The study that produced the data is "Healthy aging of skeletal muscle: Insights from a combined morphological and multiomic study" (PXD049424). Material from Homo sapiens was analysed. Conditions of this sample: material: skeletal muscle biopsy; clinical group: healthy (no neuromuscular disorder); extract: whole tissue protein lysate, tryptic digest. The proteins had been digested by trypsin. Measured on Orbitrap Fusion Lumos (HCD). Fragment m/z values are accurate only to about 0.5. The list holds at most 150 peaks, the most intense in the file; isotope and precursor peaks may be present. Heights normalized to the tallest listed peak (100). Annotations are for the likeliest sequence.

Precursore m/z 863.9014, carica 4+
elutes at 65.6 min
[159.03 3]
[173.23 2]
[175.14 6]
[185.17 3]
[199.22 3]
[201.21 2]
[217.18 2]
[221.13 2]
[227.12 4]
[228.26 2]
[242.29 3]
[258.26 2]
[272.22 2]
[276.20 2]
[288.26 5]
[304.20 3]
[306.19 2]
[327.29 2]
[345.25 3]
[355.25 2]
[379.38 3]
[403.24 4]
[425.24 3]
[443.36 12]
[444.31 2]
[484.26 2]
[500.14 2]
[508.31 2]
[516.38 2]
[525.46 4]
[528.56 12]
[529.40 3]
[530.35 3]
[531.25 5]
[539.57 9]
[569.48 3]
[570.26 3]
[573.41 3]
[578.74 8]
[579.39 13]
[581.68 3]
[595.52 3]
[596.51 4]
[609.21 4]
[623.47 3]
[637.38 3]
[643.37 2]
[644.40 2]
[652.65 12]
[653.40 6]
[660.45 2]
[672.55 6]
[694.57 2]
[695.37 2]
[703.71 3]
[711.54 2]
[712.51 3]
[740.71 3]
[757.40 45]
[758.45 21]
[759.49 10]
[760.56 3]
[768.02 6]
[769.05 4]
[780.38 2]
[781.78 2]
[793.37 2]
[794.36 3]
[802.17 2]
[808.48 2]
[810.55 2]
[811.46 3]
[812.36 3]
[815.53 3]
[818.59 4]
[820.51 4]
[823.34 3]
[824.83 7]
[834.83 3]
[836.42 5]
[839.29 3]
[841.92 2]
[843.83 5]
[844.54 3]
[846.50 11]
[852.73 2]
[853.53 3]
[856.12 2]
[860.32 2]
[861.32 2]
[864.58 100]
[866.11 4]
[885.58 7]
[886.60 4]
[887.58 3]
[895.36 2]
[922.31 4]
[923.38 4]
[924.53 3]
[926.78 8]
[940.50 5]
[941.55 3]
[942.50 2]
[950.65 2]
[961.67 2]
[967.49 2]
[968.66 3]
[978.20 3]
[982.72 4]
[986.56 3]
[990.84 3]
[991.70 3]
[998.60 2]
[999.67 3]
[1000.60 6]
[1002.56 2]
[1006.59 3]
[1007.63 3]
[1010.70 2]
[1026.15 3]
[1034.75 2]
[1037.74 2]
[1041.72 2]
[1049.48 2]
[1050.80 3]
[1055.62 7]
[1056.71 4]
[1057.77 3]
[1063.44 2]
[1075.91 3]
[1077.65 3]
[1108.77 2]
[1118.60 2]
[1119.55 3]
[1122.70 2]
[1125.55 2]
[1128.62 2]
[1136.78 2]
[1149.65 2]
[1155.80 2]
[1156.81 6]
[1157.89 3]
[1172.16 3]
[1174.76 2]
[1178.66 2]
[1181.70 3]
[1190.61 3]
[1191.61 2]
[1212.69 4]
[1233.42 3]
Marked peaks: {"175.14": "y1+", "304.20": "y2+", "403.24": "y3+", "531.25": "y4+", "660.45": "y5+", "757.40": "y6+", "885.58": "y7+", "443.36": "y7++", "998.60": "y8+", "1055.62": "y9+", "528.56": "y9++", "1156.81": "y10+", "652.65": "y11++", "812.36": "b7+", "940.50": "b8+", "539.57": "b9++", "768.02": "b13++", "824.83": "b14++", "926.78": "b16++", "866.11": "y14-H2O++", "922.31": "b8-H2O+", "758.45": "y6+ isotope", "886.60": "y7+ isotope", "941.55": "b8+ isotope", "1056.71": "y9+ isotope", "1157.89": "y10+ isotope"}
Peptide: EGSTHNWQHITDQIGM[Oxidation]FC[Trioxidation]FTGLKPEQVER
Confidence in the match: good
PTMs: oxidation on M16 and trioxidation on C18
Formula: C148H222N42O50S2
Calculated monoisotopic mass: 3451.5561 Da
Precursor error: +5.9 ppm
Explained intensity: 30%
Bond coverage: 17 of 28
Protein match: Aspartate aminotransferase, mitochondrial (GOT2, P00505)
Position in protein: 365-393
Protein's organism: Homo sapiens
Observed mass: 3451.576 Da
Order not fixed by the main ion series: E1-W7, I10-Q13, G15-M16, F17-C18